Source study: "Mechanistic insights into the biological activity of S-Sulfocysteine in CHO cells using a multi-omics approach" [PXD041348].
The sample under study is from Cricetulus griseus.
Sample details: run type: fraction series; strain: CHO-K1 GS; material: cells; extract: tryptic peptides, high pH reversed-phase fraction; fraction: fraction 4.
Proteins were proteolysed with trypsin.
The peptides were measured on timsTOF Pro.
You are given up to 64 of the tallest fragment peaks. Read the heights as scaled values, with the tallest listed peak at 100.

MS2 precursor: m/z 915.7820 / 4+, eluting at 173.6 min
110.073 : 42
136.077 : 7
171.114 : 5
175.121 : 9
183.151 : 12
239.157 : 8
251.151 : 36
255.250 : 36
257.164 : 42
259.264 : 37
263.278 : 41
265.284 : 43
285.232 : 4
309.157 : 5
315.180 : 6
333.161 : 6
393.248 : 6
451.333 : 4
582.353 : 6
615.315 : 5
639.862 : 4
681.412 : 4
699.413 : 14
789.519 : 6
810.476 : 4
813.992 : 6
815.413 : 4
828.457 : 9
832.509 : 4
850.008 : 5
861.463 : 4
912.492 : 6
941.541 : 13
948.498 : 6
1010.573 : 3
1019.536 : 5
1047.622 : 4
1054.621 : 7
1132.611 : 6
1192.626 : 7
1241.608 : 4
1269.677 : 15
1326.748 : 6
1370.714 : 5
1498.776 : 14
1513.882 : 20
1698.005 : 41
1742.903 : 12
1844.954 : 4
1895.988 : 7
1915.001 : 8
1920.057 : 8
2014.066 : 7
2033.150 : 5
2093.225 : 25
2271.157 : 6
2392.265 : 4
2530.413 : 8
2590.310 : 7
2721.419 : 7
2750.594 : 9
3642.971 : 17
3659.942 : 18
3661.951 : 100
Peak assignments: 136.077 = immonium Y; 582.353 = y2; 810.476 = y4; 813.992 = b10^2; 1513.882 = b9; 1698.005 = b11; 2093.225 = b15
Potential peptides:
  [TMTpro]-K[TMTpro]LSYVAAGDLAPINAFIGGLAAQEVMK[TMTpro] - weak
Precursor neutral mass: 3659.099 Da